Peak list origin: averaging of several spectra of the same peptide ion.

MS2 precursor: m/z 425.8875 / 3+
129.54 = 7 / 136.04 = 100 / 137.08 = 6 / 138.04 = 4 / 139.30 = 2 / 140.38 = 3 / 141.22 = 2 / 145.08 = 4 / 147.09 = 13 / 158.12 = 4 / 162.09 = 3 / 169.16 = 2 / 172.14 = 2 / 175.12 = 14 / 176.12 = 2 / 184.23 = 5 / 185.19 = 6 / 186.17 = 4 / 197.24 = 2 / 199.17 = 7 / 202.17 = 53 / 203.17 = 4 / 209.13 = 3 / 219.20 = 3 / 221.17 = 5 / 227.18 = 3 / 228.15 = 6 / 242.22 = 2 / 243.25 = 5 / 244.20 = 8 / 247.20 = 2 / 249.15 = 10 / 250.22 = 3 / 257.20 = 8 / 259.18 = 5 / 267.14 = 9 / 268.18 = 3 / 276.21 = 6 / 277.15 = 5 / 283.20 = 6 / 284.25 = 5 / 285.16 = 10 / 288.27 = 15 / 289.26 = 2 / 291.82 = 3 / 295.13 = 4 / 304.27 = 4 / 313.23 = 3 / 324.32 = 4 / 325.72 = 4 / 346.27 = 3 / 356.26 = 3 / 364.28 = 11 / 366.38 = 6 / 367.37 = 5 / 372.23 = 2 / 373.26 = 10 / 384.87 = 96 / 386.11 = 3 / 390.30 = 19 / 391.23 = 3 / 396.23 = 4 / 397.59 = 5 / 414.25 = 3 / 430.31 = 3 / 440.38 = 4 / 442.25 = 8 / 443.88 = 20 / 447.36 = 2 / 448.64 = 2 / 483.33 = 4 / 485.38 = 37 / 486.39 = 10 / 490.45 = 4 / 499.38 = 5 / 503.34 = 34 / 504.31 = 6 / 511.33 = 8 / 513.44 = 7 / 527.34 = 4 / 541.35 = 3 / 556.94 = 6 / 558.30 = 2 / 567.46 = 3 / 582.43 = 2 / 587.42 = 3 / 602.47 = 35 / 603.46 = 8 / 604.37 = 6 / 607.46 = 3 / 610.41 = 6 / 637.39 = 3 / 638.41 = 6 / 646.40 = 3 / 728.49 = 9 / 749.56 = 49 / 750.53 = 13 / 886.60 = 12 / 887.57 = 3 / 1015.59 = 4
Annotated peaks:
imm Y 136.04
y1 175.12
b2-NH3 244.20
y2 276.21
y3-NH3 or b3-NH3 373.26
y3 or b3 390.30
y7^2 or b7^2 443.88
y4-H2O 485.38
y4 503.34
y4 isotope 504.31
b4 527.34
y9^2 556.94
y5 602.47
y5 isotope 603.46
y6 749.56
y6 isotope 750.53
y7 or b7 886.60
y8 1015.59
Peptide: YPEHFVINTR
Chance of being right: 99%
Share of listed intensity explained: 42%
Residues the ladder does not order: E3-H4, I7-N8

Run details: This one is from Zea mays. Dissociation method: HCD. MS2 resolution: low (0.5 m/z tolerance).